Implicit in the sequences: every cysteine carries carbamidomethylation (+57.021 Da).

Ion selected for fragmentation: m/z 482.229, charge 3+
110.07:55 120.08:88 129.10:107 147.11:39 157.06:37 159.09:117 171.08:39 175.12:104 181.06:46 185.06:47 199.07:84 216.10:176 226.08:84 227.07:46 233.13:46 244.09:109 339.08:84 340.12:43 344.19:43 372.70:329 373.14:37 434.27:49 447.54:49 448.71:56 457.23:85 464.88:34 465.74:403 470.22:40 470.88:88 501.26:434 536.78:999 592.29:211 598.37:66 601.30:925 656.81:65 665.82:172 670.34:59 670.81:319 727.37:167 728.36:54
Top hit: NEEAAWGPRVCR, probability 0.99
Mods: only the fixed ones
Calculated monoisotopic mass: 1443.6677 Da
Bond coverage: 8 of 11
Stretches of unproven order: P8-C11
Explained peaks: {"immonium W": 159.09, "y1": 175.12, "a2": 216.10, "b2-H2O": 226.08, "b2-NH3": 227.07, "b2": 244.09, "y5++": 344.19, "y6++": 372.70, "b3": 373.14, "y7-NH3++": 457.23, "y7++": 465.74, "y8++": 501.26, "y9++": 536.78, "y10-H2O++": 592.29, "y10++": 601.30, "y11-H2O++": 656.81, "y11++": 665.82, "y5-NH3": 670.34, "y6-NH3": 727.37}

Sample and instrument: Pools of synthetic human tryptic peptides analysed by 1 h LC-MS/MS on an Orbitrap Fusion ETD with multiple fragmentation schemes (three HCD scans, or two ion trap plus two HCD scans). Sample conditions: run type: standard. How were the ions fragmented? By HCD. Material: synthetic peptides.